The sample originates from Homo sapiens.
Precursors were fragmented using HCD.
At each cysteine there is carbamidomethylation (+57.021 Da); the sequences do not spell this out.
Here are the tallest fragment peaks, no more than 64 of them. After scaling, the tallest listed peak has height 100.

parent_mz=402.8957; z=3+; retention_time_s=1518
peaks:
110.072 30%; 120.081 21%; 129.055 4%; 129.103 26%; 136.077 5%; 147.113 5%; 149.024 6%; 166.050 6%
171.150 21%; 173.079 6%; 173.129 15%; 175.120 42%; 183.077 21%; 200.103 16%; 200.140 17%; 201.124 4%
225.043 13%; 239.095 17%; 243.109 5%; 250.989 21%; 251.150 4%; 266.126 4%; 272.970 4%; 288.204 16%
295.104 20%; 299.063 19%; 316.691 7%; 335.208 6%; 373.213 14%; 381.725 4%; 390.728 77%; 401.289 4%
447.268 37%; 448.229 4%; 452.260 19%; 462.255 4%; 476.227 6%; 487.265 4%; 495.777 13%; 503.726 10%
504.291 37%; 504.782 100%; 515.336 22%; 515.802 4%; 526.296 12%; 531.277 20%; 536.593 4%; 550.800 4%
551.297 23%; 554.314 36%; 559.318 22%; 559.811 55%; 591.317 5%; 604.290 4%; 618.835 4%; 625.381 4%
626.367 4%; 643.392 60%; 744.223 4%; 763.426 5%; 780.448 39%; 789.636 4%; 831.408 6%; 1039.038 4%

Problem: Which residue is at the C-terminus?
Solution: R = arginine.

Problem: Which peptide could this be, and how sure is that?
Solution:
1) AQNLHQNLIR | 99%

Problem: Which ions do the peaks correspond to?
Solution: 110.072 is immonium H, 175.120 is y1, 183.077 is b2-NH3, 200.103 is b2, 243.109 is int(QN), 251.150 is int(LH), 266.126 is int(HQ), 288.204 is y2, 390.728 is y6(2+), 401.289 is y3, 447.268 is y7(2+), 495.777 is y8-NH3(2+), 504.291 is y8(2+), 515.336 is y4, 559.811 is y9-NH3(2+), 626.367 is y5-NH3, 643.392 is y5, 763.426 is y6-NH3, 780.448 is y6